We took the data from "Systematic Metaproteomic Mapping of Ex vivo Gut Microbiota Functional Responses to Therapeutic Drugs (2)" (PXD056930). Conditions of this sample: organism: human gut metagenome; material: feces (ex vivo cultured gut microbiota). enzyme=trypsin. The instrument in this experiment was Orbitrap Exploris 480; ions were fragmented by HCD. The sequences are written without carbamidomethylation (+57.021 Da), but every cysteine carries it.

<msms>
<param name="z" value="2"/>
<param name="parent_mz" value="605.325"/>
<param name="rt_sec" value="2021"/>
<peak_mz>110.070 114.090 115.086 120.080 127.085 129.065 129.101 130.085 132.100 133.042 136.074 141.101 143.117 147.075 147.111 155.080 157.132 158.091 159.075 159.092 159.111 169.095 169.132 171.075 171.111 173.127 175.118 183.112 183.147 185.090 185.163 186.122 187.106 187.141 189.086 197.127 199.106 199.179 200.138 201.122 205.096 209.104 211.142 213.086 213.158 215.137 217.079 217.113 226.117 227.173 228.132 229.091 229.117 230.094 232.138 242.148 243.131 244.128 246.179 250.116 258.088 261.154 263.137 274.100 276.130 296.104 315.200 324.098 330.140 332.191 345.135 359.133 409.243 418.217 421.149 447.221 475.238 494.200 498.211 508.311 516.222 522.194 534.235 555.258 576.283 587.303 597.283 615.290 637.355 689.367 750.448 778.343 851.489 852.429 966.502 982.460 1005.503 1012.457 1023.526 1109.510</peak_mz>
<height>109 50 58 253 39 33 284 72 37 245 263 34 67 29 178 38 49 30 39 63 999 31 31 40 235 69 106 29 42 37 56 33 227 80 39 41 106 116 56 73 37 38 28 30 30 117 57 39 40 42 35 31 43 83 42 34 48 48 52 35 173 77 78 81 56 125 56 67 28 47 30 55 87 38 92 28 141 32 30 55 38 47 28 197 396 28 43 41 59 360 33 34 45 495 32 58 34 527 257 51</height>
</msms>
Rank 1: SVGDTIEVYVK
Confidence: 0.99
Mods: none | Theoretical neutral mass: 1208.6289 Da | Cleavages seen: 9 of 10 | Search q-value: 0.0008 | Precursor neutral mass: 1208.635 Da | Specificity: one end was not made by the enzyme | Residues the ladder does not order: S1-V2
Fragment ions: 129.101 = y1-H2O, 130.085 = y1-NH3, 136.074 = Y immonium, 147.111 = y1, 159.111 = a2, 169.095 = b2-H2O, 187.106 = b2, 226.117 = b3-H2O, 244.128 = b3, 246.179 = y2, 274.100 = int. GDT, 409.243 = y3, 508.311 = y4, 637.355 = y5, 750.448 = y6, 851.489 = y7, 966.502 = y8, 1023.526 = y9